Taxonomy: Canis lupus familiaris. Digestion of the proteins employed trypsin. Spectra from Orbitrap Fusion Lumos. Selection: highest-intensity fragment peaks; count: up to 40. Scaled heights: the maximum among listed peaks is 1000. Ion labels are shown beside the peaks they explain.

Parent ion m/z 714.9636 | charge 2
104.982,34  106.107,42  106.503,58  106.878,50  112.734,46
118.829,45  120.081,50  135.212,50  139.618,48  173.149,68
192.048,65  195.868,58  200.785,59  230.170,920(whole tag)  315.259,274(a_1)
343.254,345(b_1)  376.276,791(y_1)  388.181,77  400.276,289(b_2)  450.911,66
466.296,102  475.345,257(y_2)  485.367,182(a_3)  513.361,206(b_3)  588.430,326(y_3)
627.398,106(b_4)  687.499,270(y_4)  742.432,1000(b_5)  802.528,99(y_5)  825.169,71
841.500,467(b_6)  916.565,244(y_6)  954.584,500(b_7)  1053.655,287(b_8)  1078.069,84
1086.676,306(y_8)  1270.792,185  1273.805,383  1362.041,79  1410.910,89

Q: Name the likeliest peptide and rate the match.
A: [TMT6plex]-LGLNDVLVK[TMT6plex] - almost certain